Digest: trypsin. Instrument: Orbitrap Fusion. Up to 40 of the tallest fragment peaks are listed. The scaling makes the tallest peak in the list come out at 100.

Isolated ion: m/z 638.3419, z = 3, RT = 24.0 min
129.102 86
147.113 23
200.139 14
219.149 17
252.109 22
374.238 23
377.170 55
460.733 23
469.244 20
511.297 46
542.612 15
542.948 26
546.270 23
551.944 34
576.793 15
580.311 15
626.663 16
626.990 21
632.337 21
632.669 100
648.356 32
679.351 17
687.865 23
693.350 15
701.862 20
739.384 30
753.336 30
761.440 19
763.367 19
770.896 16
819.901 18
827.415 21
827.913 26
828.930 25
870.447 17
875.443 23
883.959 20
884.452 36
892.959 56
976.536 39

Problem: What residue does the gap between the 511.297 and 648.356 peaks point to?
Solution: The spacing comes out at 137.059. That corresponds to histidine (H), residue mass 137.059.

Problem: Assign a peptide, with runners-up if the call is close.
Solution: KQDRPNPTSQLHHNLK
Confidence in the match: almost certain
Other possibilities: none

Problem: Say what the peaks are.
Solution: 147.11 [y1 +K], 374.24 [y3 +NL], 511.30 [y4 +H], 648.36 [y5 +H], 761.44 [y6 +L], 976.54 [y8 +SQ], 828.93 [y14²⁺], 892.96 [y15²⁺ +Q], 739.38 [b6], 469.24 [b8²⁺ +PT], 576.79 [b10²⁺ +SQ], 701.86 [b12²⁺ +LH], 827.42 [b14²⁺ +HN], 883.96 [b15²⁺ +L], 129.10 [y1-H2O], 884.45 [y15-NH3²⁺], 460.73 [b8-NH3²⁺], 693.35 [b12-NH3²⁺], 875.44 [b15-NH3²⁺], 632.34 [parent-H2O³⁺], 632.67 [parent-NH3³⁺], 252.11 [internal-HN], 827.91 [b14²⁺ isotope]

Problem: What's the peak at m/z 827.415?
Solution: m/z 827.415 corresponds to b14²⁺, i.e. the first 14 residues (KQDRPNPTSQLHHN), charge 2+.

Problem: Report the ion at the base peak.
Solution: m/z 632.669, ion parent-NH3³⁺, the whole peptide after loss of ammonia.

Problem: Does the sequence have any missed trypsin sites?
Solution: Total missed: 1 (after K1).